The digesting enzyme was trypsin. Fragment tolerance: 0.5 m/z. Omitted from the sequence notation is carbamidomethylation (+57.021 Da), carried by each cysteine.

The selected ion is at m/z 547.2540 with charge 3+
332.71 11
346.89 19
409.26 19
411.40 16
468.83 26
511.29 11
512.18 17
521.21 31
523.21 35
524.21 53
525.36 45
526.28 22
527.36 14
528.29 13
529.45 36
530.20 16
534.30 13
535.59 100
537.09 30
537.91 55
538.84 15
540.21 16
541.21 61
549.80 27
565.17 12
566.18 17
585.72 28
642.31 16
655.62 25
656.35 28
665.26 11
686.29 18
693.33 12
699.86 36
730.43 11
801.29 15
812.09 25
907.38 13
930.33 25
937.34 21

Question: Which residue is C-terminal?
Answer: The residue is arginine (R).

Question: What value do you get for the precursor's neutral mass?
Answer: The calculation (m/z − 1.00728) × 3 returns 1638.740 Da.

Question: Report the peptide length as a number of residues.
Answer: The peptide has 13 residues.

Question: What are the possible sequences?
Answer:
1. QLYHPAEDYNSFR | secure, 99%

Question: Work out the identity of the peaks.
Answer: y3+ at 409.26, y4+ at 523.21, y5+ at 686.29, y6+ at 801.29, y7+ at 930.33, y9++ at 549.80, y11++ at 699.86, b4-H2O+ at 524.21, b6-H2O++ at 346.89, b8-H2O++ at 468.83, precursor-H2O+++ at 541.21